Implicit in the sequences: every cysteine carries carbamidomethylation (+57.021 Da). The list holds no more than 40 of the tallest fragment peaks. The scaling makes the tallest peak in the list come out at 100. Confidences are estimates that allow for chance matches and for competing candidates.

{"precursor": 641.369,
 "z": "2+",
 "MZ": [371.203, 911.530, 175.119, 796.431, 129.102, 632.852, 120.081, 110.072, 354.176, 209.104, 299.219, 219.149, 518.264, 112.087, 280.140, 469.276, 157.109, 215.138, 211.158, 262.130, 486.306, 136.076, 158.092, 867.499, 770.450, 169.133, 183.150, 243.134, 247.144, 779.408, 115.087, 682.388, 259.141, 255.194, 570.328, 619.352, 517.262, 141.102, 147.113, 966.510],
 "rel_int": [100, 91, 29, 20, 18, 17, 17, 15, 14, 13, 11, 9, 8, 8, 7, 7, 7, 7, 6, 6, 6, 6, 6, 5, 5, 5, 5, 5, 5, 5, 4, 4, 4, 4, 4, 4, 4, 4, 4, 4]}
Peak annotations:
- 175.12: y1
- 486.31: y4
- 911.53: y8
- 371.20: b3
- 682.39: b6
- 796.43: b7
- 157.11: y1-H2O
- 158.09: y1-NH3
- 259.14: y2-NH3
- 469.28: y4-NH3
- 354.18: b3-NH3
- 779.41: b7-NH3
- 632.85: p-NH3 2+
- 215.14: TL internal
- 112.09: imm(R-NH3)
Leading candidate: RVDPTLNPITR - 90%
Modified residues: none; Chemical formula: C55H96N18O17; Cleavages seen: 4 of 10; Protein: Myb-like domain-containing protein (NCU16541, V5IND8); Protein's organism: Neurospora crassa; Precursor neutral mass: 1280.723 Da

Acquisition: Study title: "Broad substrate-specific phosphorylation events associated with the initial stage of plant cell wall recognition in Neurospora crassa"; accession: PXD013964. Organism: Neurospora crassa. The sample: strain: FGSC 2489; genotype: wild type; medium: Vogel's salts, pre-grown on 2% sucrose; treatment: glucomannodextrins; dose: 2 mM; time: 2 minute. The enzyme used for digestion was trypsin. The mass spectrometer was Q Exactive.